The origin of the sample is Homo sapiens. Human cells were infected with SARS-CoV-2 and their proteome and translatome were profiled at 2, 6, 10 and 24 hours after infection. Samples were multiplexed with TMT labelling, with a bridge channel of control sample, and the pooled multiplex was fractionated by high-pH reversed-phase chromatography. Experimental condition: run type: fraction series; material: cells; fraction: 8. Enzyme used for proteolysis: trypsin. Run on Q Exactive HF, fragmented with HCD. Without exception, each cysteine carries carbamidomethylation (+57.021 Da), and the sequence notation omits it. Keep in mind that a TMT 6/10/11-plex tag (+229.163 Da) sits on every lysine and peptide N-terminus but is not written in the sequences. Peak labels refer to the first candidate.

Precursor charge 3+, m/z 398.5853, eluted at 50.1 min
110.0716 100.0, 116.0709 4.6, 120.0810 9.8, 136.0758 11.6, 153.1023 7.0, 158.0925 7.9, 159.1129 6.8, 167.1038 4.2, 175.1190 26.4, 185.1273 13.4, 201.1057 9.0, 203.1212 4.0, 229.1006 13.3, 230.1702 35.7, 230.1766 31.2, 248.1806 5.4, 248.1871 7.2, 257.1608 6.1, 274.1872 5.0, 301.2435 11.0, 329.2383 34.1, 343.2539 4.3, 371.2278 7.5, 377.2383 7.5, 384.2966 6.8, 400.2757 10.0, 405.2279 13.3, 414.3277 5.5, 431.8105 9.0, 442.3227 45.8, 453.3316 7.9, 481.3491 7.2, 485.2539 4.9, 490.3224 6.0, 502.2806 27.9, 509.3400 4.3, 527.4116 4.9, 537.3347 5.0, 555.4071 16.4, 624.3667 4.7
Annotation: 175.1190 = y1+, 274.1872 = y2+, 405.2279 = y3+, 502.2806 = y4+, 329.2383 = b1+, 442.3227 = b2+, 555.4071 = b3+, 158.0925 = y1-NH3+, 257.1608 = y2-NH3+, 485.2539 = y4-NH3+, 301.2435 = a1+, 414.3277 = a2+, 527.4116 = a3+, 201.1057 = internal PM-CO, 229.1006 = internal PM, 110.0716 = imm. H, 230.1702 = tag ion
Candidate peptides:
* VLLHPMVR, probability 99%
Modified residues: only the fixed ones; Molecular formula: C52[13C]4H97N14[15N]O11S; Precursor error: +2.0 ppm; Bond coverage: 7 of 7; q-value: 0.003; Source protein: Valine--tRNA ligase, mitochondrial (VARS2, Q5ST30); Order not shown by the fragments: none